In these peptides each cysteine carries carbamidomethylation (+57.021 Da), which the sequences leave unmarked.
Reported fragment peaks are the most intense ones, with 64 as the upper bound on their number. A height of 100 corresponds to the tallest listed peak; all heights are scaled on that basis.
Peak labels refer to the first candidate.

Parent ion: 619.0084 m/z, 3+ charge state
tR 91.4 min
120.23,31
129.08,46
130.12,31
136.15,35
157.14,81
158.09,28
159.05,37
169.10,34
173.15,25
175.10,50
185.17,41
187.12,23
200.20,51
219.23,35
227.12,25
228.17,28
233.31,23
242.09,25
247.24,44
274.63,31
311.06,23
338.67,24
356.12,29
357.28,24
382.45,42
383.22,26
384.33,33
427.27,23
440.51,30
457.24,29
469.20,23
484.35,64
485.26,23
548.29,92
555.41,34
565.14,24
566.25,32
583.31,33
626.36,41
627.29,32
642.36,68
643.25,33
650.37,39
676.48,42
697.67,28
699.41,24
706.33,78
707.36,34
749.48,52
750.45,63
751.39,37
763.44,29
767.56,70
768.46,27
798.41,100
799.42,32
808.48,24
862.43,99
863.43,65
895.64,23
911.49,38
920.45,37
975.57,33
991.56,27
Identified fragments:
mz,ion
200.20,a2
228.17,b2
548.29,y4
583.31,b6
706.33,y6
707.36,y6 M+1
767.56,b8 or b16 2+
862.43,y8
863.43,y8 M+1
975.57,y9
Peptide: QVIANGLAILGVSAPERM[Oxidation]
Probability: 0.90
Alternatives: nothing close
PTMs: oxidation on M18
Elemental formula: C80H139N23O25S
Monoisotopic mass: 1854.0033 Da
Precursor error: +0.0 ppm
Intensity explained: 23%
Cleavages seen: 6 of 17
Protein match: Arginine--tRNA ligase (argS, Q9X5M0)
Protein positions: 533-550
Taxon: Mycolicibacterium smegmatis
Measured neutral mass: 1854.003 Da

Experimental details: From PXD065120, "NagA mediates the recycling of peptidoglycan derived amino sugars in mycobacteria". The analysed material came from Mycolicibacterium smegmatis. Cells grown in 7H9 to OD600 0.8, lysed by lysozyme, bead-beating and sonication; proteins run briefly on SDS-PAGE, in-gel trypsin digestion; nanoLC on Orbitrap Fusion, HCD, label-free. Recorded for this sample: material: whole cells; medium: Middlebrook 7H9; time: mid-exponential phase (OD600 0.8); genotype: wild type. Digestion of the proteins employed trypsin. MS instrument: Orbitrap Fusion. The fragment scans are low resolution (about ±0.5 m/z).